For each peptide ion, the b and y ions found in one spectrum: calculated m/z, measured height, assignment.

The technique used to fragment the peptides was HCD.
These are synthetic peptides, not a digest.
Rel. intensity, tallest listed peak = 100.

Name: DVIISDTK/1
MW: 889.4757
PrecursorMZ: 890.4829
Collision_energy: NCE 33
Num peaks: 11
147.113 12 y_1+
215.103 57 b_2+
248.160 36 y_2+
328.187 100 b_3+
363.187 21 y_3+
441.271 19 b_4+
450.219 63 y_4+
528.303 4 b_5+
563.304 40 y_5+
676.388 13 y_6+
775.456 3 y_7+

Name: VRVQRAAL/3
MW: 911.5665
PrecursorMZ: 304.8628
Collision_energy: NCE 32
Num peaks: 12
132.102 17 y_1+
203.139 2 y_2+
256.177 12 b_2+
320.206 100 b_5++
355.725 21 b_6++
391.243 6 b_7++
407.256 8 y_7++
430.277 5 y_4+
483.304 9 b_4+
558.336 3 y_5+
657.404 2 y_6+
710.442 3 b_6+

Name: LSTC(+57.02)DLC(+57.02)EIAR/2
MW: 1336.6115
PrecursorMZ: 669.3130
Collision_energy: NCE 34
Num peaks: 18
175.119 25 y_1+
201.123 18 b_2+
246.156 28 y_2+
302.171 1 b_3+
324.660 1 y_5++
359.240 24 y_3+
381.202 1 y_6++
462.202 3 b_4+
488.283 29 y_4+
518.731 13 y_8++
569.255 4 y_9++
577.229 4 b_5+
648.313 81 y_5+
761.397 79 y_6+
876.424 100 y_7+
1036.455 67 y_8+
1137.503 44 y_9+
1224.535 38 y_10+

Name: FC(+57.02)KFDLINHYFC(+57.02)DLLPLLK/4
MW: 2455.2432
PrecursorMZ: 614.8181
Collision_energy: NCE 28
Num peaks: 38
147.113 4 y_1+
235.670 17 y_4++
260.197 11 y_2+
292.213 3 y_5++
308.106 5 b_2+
348.755 1 y_6++
349.652 3 b_5++
373.281 3 y_3+
406.194 2 b_6++
436.201 1 b_3+
446.882 2 b_10+++
462.736 1 b_7++
470.334 100 y_4+
486.283 1 y_8++
495.904 1 b_11+++
549.248 2 b_12+++
583.270 1 b_4+
583.418 30 y_5+
587.590 18 b_13+++
669.819 6 b_10++
696.502 7 y_6+
698.297 3 b_5+
717.055 1 y_17+++
743.353 14 b_11++
766.900 4 y_12++
770.399 4 y_18+++
770.720 3 b_18+++
811.381 5 b_6+
811.529 7 y_7+
823.368 5 b_12++
879.984 1 y_14++
880.882 74 b_13++
937.424 37 b_14++
971.559 2 y_8+
993.966 3 b_15++
1038.508 1 b_8+
1118.628 1 y_9+
1338.630 1 b_10+

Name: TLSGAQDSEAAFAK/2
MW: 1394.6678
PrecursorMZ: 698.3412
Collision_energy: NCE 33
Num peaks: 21
147.113 14 y_1+
215.139 75 b_2+
218.150 25 y_2+
302.171 12 b_3+
359.193 2 b_4+
365.218 31 y_3+
430.230 4 b_5+
436.255 24 y_4+
483.730 6 y_9++
507.293 24 y_5+
519.249 4 y_10++
558.288 1 b_6+
591.275 7 y_12++
636.335 13 y_6+
647.817 2 y_13++
723.367 35 y_7+
838.394 62 y_8+
966.453 37 y_9+
1037.490 17 y_10+
1094.511 34 y_11+
1181.543 100 y_12+

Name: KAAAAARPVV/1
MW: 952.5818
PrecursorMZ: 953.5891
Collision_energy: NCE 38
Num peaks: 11
217.155 8 y_2+
271.176 26 b_3+
314.207 33 y_3+
342.214 48 b_4+
413.251 58 b_5+
470.309 8 y_4+
484.288 41 b_6+
541.346 8 y_5+
612.383 46 y_6+
640.389 100 b_7+
836.510 12 b_9+

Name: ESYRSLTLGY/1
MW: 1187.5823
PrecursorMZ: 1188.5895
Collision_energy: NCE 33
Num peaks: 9
536.246 82 b_4+
623.278 29 b_5+
736.362 25 b_6+
809.452 22 y_7+
837.410 20 b_7+
950.494 22 b_8+
972.515 19 y_8+
1007.516 71 b_9+
1059.547 100 y_9+

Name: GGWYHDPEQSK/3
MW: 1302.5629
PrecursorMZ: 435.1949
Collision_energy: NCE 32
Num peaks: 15
115.050 27 b_2+
147.113 27 y_1+
234.145 20 y_2+
294.653 16 y_5++
301.130 44 b_3+
362.203 12 y_3+
420.696 69 y_7++
491.246 11 y_4+
502.228 100 y_8++
588.299 89 y_5+
595.267 14 y_9++
623.778 6 y_10++
703.326 39 y_6+
840.385 14 y_7+
1003.448 7 y_8+

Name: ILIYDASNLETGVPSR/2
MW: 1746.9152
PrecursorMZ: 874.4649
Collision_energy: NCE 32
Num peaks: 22
175.119 12 y_1+
227.175 100 b_2+
262.151 3 y_2+
340.259 14 b_3+
359.204 97 y_3+
458.272 4 y_4+
503.323 2 b_4+
515.294 12 y_5+
616.341 23 y_6+
618.350 3 b_5+
745.384 18 y_7+
761.381 2 y_14++
858.468 14 y_8+
972.511 14 y_9+
1003.546 2 b_9+
1059.543 29 y_10+
1130.580 29 y_11+
1132.589 4 b_10+
1245.607 34 y_12+
1290.658 2 b_12+
1408.670 50 y_13+
1521.754 16 y_14+

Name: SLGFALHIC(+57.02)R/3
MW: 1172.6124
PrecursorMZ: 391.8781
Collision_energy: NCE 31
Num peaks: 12
175.119 19 y_1+
201.123 24 b_2+
293.150 65 y_4++
335.150 20 y_2+
349.692 34 y_5++
385.211 28 y_6++
448.234 49 y_3+
458.745 14 y_7++
487.255 65 y_8++
585.293 100 y_4+
698.377 41 y_5+
769.414 38 y_6+

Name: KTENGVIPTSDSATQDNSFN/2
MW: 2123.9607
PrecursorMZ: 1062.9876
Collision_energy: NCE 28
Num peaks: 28
133.061 4 y_1+
230.150 1 b_2+
280.129 7 y_2+
359.193 2 b_3+
367.161 2 y_3+
473.235 3 b_4+
481.204 2 y_4+
530.257 2 b_5+
596.231 1 y_5+
629.325 21 b_6+
724.290 2 y_6+
742.409 100 b_7+
765.376 1 b_15++
822.889 1 b_16++
825.337 5 y_7+
839.462 1 b_8+
896.374 1 y_8+
923.427 4 b_18++
940.510 4 b_9+
983.406 2 y_9+
1027.542 2 b_10+
1142.569 3 b_11+
1229.601 1 b_12+
1300.638 4 b_13+
1383.566 15 y_13+
1401.686 2 b_14+
1496.650 1 y_14+
1529.744 1 b_15+